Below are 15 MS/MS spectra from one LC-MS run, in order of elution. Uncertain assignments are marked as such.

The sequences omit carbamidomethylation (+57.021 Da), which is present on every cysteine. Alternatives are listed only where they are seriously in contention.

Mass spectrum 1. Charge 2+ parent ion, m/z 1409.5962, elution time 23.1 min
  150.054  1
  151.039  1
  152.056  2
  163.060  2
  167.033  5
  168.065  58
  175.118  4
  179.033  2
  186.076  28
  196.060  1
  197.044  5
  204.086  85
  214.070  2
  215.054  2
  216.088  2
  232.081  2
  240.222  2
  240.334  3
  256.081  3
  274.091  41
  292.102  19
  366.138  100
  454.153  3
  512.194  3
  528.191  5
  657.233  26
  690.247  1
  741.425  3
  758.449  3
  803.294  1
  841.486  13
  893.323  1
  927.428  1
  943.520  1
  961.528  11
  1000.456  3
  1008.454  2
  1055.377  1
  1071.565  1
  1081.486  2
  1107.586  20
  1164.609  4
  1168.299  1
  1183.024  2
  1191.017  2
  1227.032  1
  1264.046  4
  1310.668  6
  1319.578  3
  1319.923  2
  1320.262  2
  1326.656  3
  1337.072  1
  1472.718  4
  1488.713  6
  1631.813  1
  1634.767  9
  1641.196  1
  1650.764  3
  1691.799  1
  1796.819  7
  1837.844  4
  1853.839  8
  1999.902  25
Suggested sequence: unknown
Measured neutral mass: 2817.178 Da

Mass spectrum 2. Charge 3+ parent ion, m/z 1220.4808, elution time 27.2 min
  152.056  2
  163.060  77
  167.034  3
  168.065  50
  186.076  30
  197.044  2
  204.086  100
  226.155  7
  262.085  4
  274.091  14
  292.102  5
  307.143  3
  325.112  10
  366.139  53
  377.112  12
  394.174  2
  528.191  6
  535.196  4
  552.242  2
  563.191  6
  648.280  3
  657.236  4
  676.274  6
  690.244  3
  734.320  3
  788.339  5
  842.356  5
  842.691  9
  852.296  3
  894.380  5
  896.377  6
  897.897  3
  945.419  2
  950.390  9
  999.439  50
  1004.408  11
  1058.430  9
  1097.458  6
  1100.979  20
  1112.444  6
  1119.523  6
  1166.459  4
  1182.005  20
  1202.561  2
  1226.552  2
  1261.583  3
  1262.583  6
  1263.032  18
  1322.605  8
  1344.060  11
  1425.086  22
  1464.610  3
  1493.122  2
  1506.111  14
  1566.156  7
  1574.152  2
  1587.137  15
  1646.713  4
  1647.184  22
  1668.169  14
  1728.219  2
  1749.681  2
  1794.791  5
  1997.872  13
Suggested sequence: TCDWLPKPNMSASCK carrying about 1865 Da of N-glycan of unsettled composition
Assignment confidence: 0.90
Measured neutral mass: 3658.421 Da
Peak labels: 168.065 (ox HexNAc-2H2O) | 186.076 (ox HexNAc-H2O) | 204.086 (ox HexNAc) | 226.155 (int. PK) | 262.085 (b2+) | 307.143 (y2+) | 366.139 (ox HexHexNAc) | 377.112 (b3+) | 394.174 (y3+) | 528.191 (ox Hex2HexNAc) | 535.196 (a4+) | 552.242 (y5+) | 563.191 (b4+) | 648.280 (a5+) | 676.274 (b5+) | 734.320 (Y2+++) | 788.339 (Y3+++) | 842.356 (Y4+++) | 842.691 (Y4+++ isotope) | 894.380 (y8+) | 896.377 (Y5+++) | 897.897 (Y0++) | 999.439 (Y1++) | 1100.979 (Y2++) | 1119.523 (y10+) | 1182.005 (Y3++) | 1263.032 (Y4++) | 1344.060 (Y5++) | 1794.791 (Y0+) | 1997.872 (Y1+)

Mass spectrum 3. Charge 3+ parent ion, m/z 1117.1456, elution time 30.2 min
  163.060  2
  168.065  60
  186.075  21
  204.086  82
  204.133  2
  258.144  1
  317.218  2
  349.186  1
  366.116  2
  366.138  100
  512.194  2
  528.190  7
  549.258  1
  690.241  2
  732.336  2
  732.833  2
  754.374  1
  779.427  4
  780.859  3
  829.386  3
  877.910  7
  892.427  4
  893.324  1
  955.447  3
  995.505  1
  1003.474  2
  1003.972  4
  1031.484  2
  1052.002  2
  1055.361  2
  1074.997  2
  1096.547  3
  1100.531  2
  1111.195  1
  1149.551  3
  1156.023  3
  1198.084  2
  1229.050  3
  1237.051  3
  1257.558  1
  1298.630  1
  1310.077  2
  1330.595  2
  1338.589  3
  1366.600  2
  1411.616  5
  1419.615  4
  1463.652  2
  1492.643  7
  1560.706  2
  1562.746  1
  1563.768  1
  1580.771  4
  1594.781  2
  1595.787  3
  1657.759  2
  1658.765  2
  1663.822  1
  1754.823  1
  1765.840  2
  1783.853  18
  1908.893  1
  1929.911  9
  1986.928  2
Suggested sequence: EAGN(HexNAc4Hex5Fuc1)ITTDGYEILGK
Assignment confidence: 0.90
Formula: C136H221N21O75
Matched intensity: 76%
Measured neutral mass: 3348.415 Da
Peak labels: 168.065 (ox HexNAc-2H2O) | 186.075 (ox HexNAc-H2O) | 204.086 (ox HexNAc) | 204.133 (y2+) | 317.218 (y3+) | 366.138 (ox HexHexNAc) | 512.194 (ox HexHexNAcFuc) | 528.190 (ox Hex2HexNAc) | 779.427 (y7+) | 892.427 (Y1++) | 995.505 (y9+) | 1074.997 (Y3++) | 1096.547 (y10+) | 1156.023 (Y4++) | 1237.051 (Y5++) | 1580.771 (Y0+) | 1783.853 (Y1+) | 1929.911 (Y1+Fuc+) | 1986.928 (Y2+)

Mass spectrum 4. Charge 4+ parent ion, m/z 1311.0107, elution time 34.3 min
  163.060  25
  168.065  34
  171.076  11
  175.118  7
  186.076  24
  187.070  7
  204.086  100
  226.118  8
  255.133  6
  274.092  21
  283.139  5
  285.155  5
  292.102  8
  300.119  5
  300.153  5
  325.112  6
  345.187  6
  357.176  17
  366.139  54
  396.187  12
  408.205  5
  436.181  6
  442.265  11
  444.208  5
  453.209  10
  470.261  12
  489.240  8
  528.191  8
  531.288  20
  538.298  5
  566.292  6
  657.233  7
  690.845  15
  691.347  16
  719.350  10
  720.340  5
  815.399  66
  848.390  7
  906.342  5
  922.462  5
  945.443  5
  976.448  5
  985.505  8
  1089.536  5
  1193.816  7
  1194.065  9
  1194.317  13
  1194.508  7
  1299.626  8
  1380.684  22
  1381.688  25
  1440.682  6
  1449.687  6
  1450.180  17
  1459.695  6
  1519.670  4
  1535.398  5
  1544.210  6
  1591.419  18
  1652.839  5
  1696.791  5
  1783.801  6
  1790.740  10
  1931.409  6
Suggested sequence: unidentified
Measured neutral mass: 5240.014 Da

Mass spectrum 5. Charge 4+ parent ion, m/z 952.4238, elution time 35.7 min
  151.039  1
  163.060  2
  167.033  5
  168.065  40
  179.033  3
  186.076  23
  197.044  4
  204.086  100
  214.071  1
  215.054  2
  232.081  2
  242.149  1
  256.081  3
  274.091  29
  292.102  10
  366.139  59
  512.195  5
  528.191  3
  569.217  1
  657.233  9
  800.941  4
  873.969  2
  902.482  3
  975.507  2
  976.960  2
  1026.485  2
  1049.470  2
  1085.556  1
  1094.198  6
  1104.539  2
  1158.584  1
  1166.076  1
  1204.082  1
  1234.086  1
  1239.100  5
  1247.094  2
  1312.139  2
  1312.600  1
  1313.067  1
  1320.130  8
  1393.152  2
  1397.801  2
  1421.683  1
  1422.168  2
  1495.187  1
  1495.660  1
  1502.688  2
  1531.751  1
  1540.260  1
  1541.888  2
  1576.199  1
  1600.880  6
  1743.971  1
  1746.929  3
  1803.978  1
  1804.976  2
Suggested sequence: no confident match
Measured neutral mass: 3805.666 Da

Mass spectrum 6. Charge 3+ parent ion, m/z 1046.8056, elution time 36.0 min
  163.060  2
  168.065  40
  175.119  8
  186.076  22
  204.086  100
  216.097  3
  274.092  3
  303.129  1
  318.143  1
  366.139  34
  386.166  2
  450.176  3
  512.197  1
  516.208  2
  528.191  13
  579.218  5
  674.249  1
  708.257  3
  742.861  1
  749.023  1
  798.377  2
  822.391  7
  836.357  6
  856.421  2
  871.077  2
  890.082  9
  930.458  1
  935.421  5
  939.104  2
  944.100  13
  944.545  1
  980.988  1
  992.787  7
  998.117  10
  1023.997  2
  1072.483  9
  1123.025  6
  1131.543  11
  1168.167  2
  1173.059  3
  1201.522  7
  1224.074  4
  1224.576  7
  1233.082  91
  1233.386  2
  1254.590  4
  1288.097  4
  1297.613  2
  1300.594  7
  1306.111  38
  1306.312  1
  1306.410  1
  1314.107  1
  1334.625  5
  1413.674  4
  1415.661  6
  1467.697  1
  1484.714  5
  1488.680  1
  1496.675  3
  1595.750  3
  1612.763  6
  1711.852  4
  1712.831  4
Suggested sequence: TN(HexNAc2Hex2Fuc1)STFVQALVEHVKEECDR
Assignment confidence: 0.90
Formula: C129H208N30O58S
Matched intensity: 87%
Measured neutral mass: 3137.395 Da
Peak labels: 168.065 (ox HexNAc-2H2O) | 175.119 (y1+) | 186.076 (ox HexNAc-H2O) | 204.086 (ox HexNAc) | 216.097 (b2+) | 303.129 (b3+) | 366.139 (ox HexHexNAc) | 386.166 (b4-H2O+) | 450.176 (y3+) | 512.197 (ox HexHexNAcFuc) | 528.191 (ox Hex2HexNAc) | 579.218 (y4+) | 708.257 (y5+) | 742.861 (y12++) | 798.377 (y13-NH3++) | 822.391 (Y1+++) | 836.357 (y6+) | 856.421 (y14++) | 871.077 (Y1+Fuc+++) | 890.082 (Y2+++) | 935.421 (y7+) | 944.100 (Y3+++) | 998.117 (Y4+++) | 1023.997 (y17++) | 1072.483 (y8+) | 1131.543 (Y0++) | 1201.522 (y9+) | 1233.082 (Y1++) | 1300.594 (y10+) | 1306.111 (Y1+Fuc++) | 1334.625 (Y2++) | 1413.674 (y11+) | 1467.697 (y12-NH3+) | 1484.714 (y12+) | 1496.675 (Y4++) | 1595.750 (y13-NH3+) | 1612.763 (y13+) | 1711.852 (y14+)

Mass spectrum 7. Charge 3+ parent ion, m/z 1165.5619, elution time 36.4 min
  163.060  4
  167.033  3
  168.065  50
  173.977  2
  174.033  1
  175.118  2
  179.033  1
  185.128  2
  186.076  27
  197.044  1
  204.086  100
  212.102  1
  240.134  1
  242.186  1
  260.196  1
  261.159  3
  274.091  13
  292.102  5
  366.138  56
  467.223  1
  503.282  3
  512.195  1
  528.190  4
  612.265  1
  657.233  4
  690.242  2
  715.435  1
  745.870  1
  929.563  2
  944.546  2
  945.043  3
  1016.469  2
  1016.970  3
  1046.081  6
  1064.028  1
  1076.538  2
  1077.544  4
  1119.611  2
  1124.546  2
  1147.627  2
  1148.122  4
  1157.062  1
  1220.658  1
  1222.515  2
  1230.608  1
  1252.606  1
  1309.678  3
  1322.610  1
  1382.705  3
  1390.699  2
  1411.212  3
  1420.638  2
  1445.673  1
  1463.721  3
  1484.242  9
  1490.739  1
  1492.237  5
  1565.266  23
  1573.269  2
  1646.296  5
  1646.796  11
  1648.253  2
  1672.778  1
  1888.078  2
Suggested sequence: IFLKEVNDTLLVNELK carrying about 1607 Da of N-glycan of unsettled composition
Assignment confidence: 0.90
Measured neutral mass: 3493.664 Da
Peak labels: 168.065 (ox HexNAc-2H2O) | 186.076 (ox HexNAc-H2O) | 204.086 (ox HexNAc) | 242.186 (y2-H2O+) | 260.196 (y2+) | 261.159 (b2+) | 366.138 (ox HexHexNAc) | 503.282 (y4+) | 512.195 (ox HexHexNAcFuc) | 528.190 (ox Hex2HexNAc) | 715.435 (y6+) | 929.563 (y8+) | 944.546 (Y0++) | 945.043 (Y0++ isotope) | 1046.081 (Y1++) | 1147.627 (Y2++) | 1148.122 (Y2++ isotope) | 1220.658 (Y2+Fuc++) | 1309.678 (Y4++) | 1390.699 (Y5++) | 1888.078 (Y0+)

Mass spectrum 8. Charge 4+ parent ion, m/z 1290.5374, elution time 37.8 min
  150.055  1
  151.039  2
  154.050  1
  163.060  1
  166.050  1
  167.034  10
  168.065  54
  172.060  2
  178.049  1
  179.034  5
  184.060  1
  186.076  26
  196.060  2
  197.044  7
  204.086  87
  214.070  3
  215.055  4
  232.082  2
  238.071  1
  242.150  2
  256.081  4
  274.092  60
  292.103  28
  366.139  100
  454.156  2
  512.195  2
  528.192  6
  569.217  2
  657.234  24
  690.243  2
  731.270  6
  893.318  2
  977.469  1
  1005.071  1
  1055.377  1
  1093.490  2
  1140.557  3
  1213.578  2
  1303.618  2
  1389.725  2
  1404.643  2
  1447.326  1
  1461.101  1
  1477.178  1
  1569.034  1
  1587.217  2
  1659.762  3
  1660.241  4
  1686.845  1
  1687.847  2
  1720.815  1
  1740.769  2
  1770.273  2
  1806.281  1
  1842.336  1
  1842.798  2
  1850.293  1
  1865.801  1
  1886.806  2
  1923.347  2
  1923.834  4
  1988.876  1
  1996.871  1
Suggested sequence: unassigned
Measured neutral mass: 5158.120 Da

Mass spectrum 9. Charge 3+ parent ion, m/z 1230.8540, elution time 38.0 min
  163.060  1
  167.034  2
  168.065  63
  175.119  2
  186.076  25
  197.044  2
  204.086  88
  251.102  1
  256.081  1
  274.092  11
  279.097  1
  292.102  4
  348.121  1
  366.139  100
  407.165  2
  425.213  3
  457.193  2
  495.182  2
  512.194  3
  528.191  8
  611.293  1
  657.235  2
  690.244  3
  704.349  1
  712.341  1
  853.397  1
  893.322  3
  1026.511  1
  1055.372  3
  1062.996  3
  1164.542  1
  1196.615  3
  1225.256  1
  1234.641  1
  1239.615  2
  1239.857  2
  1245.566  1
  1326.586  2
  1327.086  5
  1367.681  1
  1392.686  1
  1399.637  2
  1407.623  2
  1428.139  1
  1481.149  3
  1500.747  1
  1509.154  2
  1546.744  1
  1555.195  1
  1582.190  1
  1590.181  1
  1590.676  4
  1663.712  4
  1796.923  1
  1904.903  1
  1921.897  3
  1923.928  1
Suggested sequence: DYSLTFGAINQTWSYR with an N-glycan of about 1769 Da, composition not settled
Assignment confidence: 0.90
Measured neutral mass: 3689.540 Da
Peak labels: 168.065 (ox HexNAc-2H2O) | 175.119 (y1+) | 186.076 (ox HexNAc-H2O) | 204.086 (ox HexNAc) | 251.102 (a2+) | 279.097 (b2+) | 348.121 (b3-H2O+) | 366.139 (ox HexHexNAc) | 425.213 (y3+) | 512.194 (ox HexHexNAcFuc) | 528.191 (ox Hex2HexNAc) | 611.293 (y4+) | 712.341 (y5+) | 1062.996 (Y1++) | 1164.542 (Y2++) | 1245.566 (Y3++) | 1326.586 (Y4++) | 1327.086 (Y4++ isotope) | 1407.623 (Y5++) | 1921.897 (Y0+)

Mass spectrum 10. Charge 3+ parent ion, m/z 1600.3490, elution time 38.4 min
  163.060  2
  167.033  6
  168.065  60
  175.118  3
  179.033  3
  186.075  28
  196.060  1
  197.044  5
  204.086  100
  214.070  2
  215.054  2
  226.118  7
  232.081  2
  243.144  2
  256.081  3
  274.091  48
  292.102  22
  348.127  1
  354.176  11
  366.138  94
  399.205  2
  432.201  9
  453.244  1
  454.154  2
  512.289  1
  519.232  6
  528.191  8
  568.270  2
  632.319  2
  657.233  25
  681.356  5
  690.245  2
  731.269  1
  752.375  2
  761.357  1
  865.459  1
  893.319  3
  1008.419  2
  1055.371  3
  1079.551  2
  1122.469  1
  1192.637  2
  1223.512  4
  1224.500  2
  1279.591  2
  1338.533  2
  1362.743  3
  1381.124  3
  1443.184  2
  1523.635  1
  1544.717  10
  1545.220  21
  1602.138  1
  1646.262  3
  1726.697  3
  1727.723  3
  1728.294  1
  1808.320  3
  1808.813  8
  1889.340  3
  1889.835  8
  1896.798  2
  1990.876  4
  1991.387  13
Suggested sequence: VDIPQQPMGIIAVANDTNSCELSPCR plus an N-glycan of composition HexNAc4Hex5NeuAc1 (+1913.677 Da), site not determined
Assignment confidence: 0.90
Measured neutral mass: 4798.025 Da
Peak labels: 168.065 (ox HexNAc-2H2O) | 175.118 (y1+) | 186.075 (ox HexNAc-H2O) | 204.086 (ox HexNAc) | 226.118 (int. PQ) | 274.091 (ox NeuAc-H2O) | 292.102 (ox NeuAc) | 354.176 (int. PQQ) | 366.138 (ox HexHexNAc) | 399.205 (int. PMGI) | 432.201 (y3+) | 512.289 (int. PMGII) | 519.232 (y4+) | 528.191 (ox Hex2HexNAc) | 632.319 (y5+) | 657.233 (ox HexHexNAcNeuAc) | 681.356 (b6+) | 761.357 (y6+) | 1008.419 (y8+) | 1079.551 (b10+) | 1122.469 (y9+) | 1192.637 (b11+) | 1223.512 (y10+) | 1279.591 (y23++) | 1338.533 (y11+) | 1362.743 (b13+) | 1443.184 (Y0++) | 1523.635 (y13+) | 1544.717 (Y1++) | 1545.220 (Y1++ isotope) | 1646.262 (Y2++) | 1808.320 (Y4++) | 1808.813 (Y4++ isotope) | 1889.340 (Y5++) | 1889.835 (Y5++ isotope)

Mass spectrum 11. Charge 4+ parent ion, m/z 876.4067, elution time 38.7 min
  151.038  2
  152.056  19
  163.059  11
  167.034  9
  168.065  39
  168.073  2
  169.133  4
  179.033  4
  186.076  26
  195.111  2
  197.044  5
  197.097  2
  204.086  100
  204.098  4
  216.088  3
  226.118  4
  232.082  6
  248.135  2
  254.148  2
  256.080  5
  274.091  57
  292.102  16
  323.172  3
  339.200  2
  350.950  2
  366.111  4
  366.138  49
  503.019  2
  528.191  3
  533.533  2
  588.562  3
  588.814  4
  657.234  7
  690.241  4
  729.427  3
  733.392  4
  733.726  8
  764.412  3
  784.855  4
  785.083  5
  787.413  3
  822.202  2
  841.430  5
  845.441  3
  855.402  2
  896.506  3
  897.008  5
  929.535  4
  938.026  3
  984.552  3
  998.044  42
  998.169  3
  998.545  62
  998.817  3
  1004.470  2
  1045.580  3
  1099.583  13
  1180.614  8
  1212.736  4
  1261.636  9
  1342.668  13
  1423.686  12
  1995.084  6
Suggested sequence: IN(HexNAc3Hex5NeuAc1)NTHALVSLLQNLNK
Assignment confidence: 0.90
Formula: C143H240N28O72
Matched intensity: 76%
Measured neutral mass: 3501.598 Da
Peak labels: 168.065 (ox HexNAc-2H2O) | 186.076 (ox HexNAc-H2O) | 204.086 (ox HexNAc) | 274.091 (ox NeuAc-H2O) | 292.102 (ox NeuAc) | 366.138 (ox HexHexNAc) | 528.191 (ox Hex2HexNAc) | 657.234 (ox HexHexNAcNeuAc) | 729.427 (y6+) | 733.392 (Y2+++) | 733.726 (Y2+++ isotope) | 764.412 (b7+) | 787.413 (Y3+++) | 841.430 (Y4+++) | 896.506 (Y0++) | 897.008 (Y0++ isotope) | 929.535 (y8+) | 998.044 (Y1++) | 998.545 (Y1++ isotope) | 1045.580 (b10-H2O+) | 1099.583 (Y2++) | 1180.614 (Y3++) | 1212.736 (y11+) | 1261.636 (Y4++) | 1342.668 (Y5++) | 1995.084 (Y1+)

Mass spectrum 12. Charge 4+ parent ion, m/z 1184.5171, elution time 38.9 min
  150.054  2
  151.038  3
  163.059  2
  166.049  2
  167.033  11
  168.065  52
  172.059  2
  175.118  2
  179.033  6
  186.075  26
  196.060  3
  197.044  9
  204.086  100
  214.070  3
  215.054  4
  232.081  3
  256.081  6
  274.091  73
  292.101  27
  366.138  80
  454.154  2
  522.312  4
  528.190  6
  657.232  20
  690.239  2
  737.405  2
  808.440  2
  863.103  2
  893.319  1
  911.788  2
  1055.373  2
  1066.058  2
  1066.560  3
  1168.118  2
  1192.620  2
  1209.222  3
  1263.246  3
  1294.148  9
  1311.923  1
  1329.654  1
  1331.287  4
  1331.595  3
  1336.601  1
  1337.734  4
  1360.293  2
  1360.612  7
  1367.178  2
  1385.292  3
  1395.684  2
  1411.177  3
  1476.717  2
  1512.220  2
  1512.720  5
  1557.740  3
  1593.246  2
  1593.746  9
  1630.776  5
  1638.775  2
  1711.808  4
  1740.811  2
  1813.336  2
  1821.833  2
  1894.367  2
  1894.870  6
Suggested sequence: unassigned
Measured neutral mass: 4734.039 Da

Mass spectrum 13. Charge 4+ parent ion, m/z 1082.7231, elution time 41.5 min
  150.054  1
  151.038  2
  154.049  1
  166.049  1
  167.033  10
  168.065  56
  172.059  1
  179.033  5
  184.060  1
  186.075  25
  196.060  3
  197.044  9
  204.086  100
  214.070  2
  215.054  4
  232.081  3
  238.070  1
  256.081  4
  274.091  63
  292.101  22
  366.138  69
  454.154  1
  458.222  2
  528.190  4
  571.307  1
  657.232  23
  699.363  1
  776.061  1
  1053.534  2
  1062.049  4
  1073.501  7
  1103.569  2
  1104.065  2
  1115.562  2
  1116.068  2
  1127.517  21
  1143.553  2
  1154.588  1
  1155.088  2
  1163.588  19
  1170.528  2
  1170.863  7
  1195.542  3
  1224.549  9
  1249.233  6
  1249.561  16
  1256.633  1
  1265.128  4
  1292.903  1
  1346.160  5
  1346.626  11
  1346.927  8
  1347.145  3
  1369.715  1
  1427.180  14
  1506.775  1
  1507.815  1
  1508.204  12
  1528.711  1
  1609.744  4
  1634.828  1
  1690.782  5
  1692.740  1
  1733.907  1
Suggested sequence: VDKDLQSLEDILHQVEN(HexNAc4Hex5NeuAc2)K
Assignment confidence: 0.90
Formula: C175H287N31O94
Matched intensity: 72%
Measured neutral mass: 4326.863 Da
Peak labels: 168.065 (ox HexNAc-2H2O) | 186.075 (ox HexNAc-H2O) | 204.086 (ox HexNAc) | 274.091 (ox NeuAc-H2O) | 292.101 (ox NeuAc) | 366.138 (ox HexHexNAc) | 458.222 (b4+) | 528.190 (ox Hex2HexNAc) | 571.307 (b5+) | 657.232 (ox HexHexNAcNeuAc) | 699.363 (b6+) | 776.061 (Y1+++) | 1062.049 (Y0++) | 1143.553 (b10+) | 1163.588 (Y1++) | 1256.633 (b11+) | 1265.128 (Y2++) | 1346.160 (Y3++) | 1369.715 (b12+) | 1427.180 (Y4++) | 1506.775 (b13+) | 1508.204 (Y5++) | 1634.828 (b14+) | 1733.907 (b15+)

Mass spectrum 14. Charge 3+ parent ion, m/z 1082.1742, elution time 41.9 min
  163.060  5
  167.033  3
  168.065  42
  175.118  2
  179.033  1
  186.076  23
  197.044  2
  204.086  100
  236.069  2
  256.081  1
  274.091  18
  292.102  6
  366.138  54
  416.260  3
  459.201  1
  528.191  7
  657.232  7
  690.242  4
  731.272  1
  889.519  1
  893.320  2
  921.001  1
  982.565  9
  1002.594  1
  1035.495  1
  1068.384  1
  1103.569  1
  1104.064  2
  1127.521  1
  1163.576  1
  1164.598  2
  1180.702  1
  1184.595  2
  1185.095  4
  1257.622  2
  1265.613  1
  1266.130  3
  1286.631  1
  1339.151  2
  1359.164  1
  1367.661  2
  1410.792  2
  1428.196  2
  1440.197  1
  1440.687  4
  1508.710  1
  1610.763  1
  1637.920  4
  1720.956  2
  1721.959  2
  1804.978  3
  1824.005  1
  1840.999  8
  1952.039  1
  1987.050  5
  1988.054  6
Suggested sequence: NLTEVVPQLLDQLR plus an N-glycan near 1607 Da; its composition is open
Assignment confidence: 0.90
Measured neutral mass: 3243.501 Da
Peak labels: 168.065 (ox HexNAc-2H2O) | 175.118 (y1+) | 186.076 (ox HexNAc-H2O) | 204.086 (ox HexNAc) | 366.138 (ox HexHexNAc) | 416.260 (y3+) | 528.191 (ox Hex2HexNAc) | 921.001 (Y1++) | 982.565 (y8+) | 1103.569 (Y3++) | 1104.064 (Y3++ isotope) | 1180.702 (y10+) | 1184.595 (Y4++) | 1185.095 (Y4++ isotope) | 1265.613 (Y5++) | 1410.792 (y12+) | 1637.920 (Y0+) | 1840.999 (Y1+) | 1987.050 (Y1+Fuc+) | 1988.054 (Y1+Fuc+ isotope)

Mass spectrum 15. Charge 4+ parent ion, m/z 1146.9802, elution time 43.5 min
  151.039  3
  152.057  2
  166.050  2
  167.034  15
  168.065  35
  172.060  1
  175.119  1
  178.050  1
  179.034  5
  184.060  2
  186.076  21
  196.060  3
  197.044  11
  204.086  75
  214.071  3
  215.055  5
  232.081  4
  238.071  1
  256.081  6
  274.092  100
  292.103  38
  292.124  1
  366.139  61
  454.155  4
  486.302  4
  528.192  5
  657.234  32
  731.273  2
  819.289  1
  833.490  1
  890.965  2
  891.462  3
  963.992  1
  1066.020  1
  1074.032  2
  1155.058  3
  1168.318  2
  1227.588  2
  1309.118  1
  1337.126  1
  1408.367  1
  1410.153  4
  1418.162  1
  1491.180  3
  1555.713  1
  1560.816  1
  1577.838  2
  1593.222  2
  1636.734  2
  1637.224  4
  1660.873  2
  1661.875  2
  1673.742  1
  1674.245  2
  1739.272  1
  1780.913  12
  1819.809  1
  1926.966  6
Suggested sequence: MIEN(HexNAc5Hex6Fuc1NeuAc3)GSLSFLPTLR
Assignment confidence: 0.90
Formula: C185H302N26O104S
Matched intensity: 78%
Measured neutral mass: 4583.892 Da
Peak labels: 168.065 (ox HexNAc-2H2O) | 175.119 (y1+) | 186.076 (ox HexNAc-H2O) | 204.086 (ox HexNAc) | 274.092 (ox NeuAc-H2O) | 292.103 (ox NeuAc) | 366.139 (ox HexHexNAc) | 486.302 (y4+) | 528.192 (ox Hex2HexNAc) | 657.234 (ox HexHexNAcNeuAc) | 833.490 (y7+) | 890.965 (Y1++) | 891.462 (Y1++ isotope) | 963.992 (Y1+Fuc++) | 1577.838 (Y0+) | 1780.913 (Y1+) | 1926.966 (Y1+Fuc+)

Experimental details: Tissue samples come in paired C and N pieces from nine donors (G2–G10), possibly cancer and adjacent normal tissue. Plasma and RB samples were processed in triplicate with additional pretreatment variants (SMSC, RPR). The proteins underwent trypsin digestion. Fragmentation mode: HCD.